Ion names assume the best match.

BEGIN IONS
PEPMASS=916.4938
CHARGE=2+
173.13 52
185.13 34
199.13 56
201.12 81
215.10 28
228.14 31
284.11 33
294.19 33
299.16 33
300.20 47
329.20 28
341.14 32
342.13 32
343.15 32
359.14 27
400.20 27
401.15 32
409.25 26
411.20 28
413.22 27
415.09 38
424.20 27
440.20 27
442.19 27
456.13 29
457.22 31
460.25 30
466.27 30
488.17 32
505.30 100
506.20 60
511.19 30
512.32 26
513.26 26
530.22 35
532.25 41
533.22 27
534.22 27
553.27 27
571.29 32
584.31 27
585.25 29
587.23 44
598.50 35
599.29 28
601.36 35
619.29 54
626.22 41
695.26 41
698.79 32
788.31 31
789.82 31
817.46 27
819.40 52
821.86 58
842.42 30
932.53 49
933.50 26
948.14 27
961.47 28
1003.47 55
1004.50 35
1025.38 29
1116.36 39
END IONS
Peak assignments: 294.19 is y2, 505.30 is y4, 619.29 is y5, 819.40 is y7, 932.53 is y8, 1003.47 is y9, 587.23 is y11 2+, 201.12 is b2, 300.20 is b3, 401.15 is b4, 530.22 is b5, 173.13 is a2, 933.50 is y8 isotope, 1004.50 is y9 isotope
Candidate: SLVTEEGLALSLNPNFK
How sure: firm, 99%
Mass error: +0.2 ppm | Share of listed intensity explained: 30% | Cleavages seen: 11 of 16 | Protein: ABC-1 (Tery_2512, Q111V6) | Residues: 411-427 | Organism: Trichodesmium erythraeum

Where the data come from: The biological source of the sample is Trichodesmium erythraeum IMS101. Sample conditions: strain: IMS101. The digestion used trypsin. The spectra were recorded on Orbitrap Fusion. Fragment masses are of low resolution, good to about 0.5 m/z.